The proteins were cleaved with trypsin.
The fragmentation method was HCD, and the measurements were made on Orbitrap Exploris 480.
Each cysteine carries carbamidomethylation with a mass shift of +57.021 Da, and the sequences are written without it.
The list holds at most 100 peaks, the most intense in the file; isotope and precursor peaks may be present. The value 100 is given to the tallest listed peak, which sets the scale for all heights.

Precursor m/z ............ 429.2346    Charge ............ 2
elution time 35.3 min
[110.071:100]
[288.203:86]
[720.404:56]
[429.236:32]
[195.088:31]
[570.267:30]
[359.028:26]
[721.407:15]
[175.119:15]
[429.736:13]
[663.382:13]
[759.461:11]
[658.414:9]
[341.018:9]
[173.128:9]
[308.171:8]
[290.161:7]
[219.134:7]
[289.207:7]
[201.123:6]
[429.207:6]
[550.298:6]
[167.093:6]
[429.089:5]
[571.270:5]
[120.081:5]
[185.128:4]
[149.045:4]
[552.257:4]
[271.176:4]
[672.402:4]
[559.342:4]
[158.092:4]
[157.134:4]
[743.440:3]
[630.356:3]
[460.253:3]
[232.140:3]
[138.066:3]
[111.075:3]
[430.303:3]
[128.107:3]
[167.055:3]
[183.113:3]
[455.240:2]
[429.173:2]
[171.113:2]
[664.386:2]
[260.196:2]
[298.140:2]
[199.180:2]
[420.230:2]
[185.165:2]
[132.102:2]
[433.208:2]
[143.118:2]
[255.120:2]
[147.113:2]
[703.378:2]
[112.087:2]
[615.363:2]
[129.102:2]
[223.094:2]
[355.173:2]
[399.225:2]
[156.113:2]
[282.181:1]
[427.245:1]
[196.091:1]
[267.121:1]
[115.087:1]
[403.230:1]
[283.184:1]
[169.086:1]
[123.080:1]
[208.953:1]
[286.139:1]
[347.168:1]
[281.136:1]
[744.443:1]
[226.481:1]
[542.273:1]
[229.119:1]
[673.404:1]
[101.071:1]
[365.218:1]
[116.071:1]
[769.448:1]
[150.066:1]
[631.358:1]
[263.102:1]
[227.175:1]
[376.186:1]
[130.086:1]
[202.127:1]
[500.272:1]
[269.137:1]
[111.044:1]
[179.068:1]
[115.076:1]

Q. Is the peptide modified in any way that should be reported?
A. No reportable modification.

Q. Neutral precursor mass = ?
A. 856.455 Da, the result of (m/z minus 1.00728) times 2.

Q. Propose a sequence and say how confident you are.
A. HGLFDLR (confidence 0.99)

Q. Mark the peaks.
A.
- 110.071: Imm-H
- 111.075: Imm-H iso1
- 112.087: Imm-R-NH3
- 120.081: Imm-F
- 143.118: int GL-CO
- 158.092: y1-NH3
- 167.093: a2
- 171.113: int GL
- 175.119: y1
- 195.088: b2
- 196.091: b2 iso1
- 201.123: int DL-CO
- 202.127: int DL-CO iso1
- 229.119: int DL
- 263.102: int FD
- 271.176: y2-NH3
- 288.203: y2
- 289.207: y2 iso1
- 290.161: b3-H2O
- 308.171: b3
- 376.186: int LFD
- 403.230: y3
- 420.230: prec-H2O++
- 427.245: a4
- 429.236: prec++
- 429.736: prec++ iso1
- 433.208: int GLFD
- 455.240: b4
- 542.273: a5
- 550.298: y4
- 552.257: b5-H2O
- 570.267: b5
- 571.270: b5 iso1
- 663.382: y5
- 664.386: y5 iso1
- 703.378: y6-NH3
- 720.404: y6
- 721.407: y6 iso1